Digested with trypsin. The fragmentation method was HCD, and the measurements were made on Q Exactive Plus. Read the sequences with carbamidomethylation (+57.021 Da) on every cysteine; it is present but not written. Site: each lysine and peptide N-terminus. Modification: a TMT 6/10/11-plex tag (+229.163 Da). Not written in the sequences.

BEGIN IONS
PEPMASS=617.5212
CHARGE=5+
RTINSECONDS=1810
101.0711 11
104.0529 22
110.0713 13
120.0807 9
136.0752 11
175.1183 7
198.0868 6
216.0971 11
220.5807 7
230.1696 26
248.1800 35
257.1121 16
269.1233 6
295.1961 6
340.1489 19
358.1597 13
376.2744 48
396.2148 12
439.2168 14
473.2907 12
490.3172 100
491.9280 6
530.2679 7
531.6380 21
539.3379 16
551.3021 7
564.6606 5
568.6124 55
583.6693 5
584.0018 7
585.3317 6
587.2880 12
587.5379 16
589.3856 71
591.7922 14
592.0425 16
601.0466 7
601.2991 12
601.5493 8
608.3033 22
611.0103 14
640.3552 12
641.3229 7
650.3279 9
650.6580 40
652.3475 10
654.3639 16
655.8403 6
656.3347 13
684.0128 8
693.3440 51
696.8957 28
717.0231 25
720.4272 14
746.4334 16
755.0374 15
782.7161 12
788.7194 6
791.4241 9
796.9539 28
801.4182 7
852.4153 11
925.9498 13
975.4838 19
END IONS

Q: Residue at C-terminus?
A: Lysine, i.e. K.

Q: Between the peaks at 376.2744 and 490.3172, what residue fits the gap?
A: That is a gap of 114.0428, so it matches asparagine (N) (residue mass 114.0429).

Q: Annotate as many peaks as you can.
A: 376.2744 = y1, 490.3172 = y2, 589.3856 = y3, 295.1961 = y3++, 720.4272 = y4, 551.3021 = b3, 652.3475 = b4, 491.9280 = b9+++, 530.2679 = b10+++, 852.4153 = b11++, 568.6124 = b11+++, 925.9498 = b12++, 975.4838 = b13++, 650.6580 = b13+++, 693.3440 = b14+++, 717.0231 = b15+++, 755.0374 = b16+++, 788.7194 = b17+++, 473.2907 = y2-NH3, 198.0868 = int NT-H2O, 216.0971 = int NT, 101.0711 = imm(Q), 104.0529 = imm(M), 110.0713 = imm(H), 120.0807 = imm(F), 136.0752 = imm(Y), 230.1696 = intact tag

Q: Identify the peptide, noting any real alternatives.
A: SAYTPHKDDDDFVQANTMVNK, probability 99%

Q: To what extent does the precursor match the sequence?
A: Computed m/z 617.5200, giving +1.9 ppm error.

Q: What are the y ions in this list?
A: y1, y2, y3 and y4.

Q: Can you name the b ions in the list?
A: b3, b4, b9, b10, b11, b12, b13, b14, b15, b16 and b17.